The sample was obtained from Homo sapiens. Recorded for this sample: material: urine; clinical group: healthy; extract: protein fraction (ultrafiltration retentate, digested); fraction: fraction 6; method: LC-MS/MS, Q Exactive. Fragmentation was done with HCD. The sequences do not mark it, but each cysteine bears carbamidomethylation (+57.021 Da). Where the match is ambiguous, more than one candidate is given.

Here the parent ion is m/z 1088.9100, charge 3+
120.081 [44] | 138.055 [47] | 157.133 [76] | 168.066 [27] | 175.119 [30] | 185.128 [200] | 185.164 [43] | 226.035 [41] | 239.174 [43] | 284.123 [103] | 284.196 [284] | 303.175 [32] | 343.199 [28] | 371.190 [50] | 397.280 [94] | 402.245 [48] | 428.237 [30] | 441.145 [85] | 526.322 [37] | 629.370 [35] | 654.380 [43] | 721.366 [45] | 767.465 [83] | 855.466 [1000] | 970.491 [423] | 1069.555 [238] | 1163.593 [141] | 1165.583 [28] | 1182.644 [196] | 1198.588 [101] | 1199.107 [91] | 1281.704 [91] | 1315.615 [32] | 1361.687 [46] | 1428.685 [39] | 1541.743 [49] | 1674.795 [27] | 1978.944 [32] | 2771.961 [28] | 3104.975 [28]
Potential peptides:
* ALVLEQLTPALHSTNFSCVLVDPEQVVQR selected as M+1 - fairly confident, 85%
* ALVLEQLTPALHSTN[Deamidated]FSCVLVDPEQVVQR - doubtful, 5%
Molecular formula: C144H235N39O45S
Explained intensity: 74%
Species: Homo sapiens
Stretches of unproven order: A1-L2, T8-C18, P23-E24, Q25-V26
Ions assigned (first sequence):
120.081 [44] [imm F] | 138.055 [47] [?] | 157.133 [76] [a2] | 168.066 [27] [?] | 175.119 [30] [y1] | 185.128 [200] [b2] | 185.164 [43] [?] | 226.035 [41] [?] | 239.174 [43] [?] | 284.123 [103] [?] | 284.196 [284] [b3] | 303.175 [32] [y2] | 343.199 [28] [int QLT] | 371.190 [50] [int LEQ] | 397.280 [94] [b4] | 402.245 [48] [y3] | 428.237 [30] [y7++] | 441.145 [85] [?] | 526.322 [37] [b5] | 629.370 [35] [y5] | 654.380 [43] [b6] | 721.366 [45] [?] | 767.465 [83] [b7] | 855.466 [1000] [y7] | 970.491 [423] [y8] | 1069.555 [238] [y9] | 1163.593 [141] [?] | 1165.583 [28] [?] | 1182.644 [196] [y10] | 1198.588 [101] [?] | 1199.107 [91] [?] | 1281.704 [91] [y11] | 1315.615 [32] [?] | 1361.687 [46] [?] | 1428.685 [39] [?] | 1541.743 [49] [?] | 1674.795 [27] [?] | 1978.944 [32] [?] | 2771.961 [28] [?] | 3104.975 [28] [?]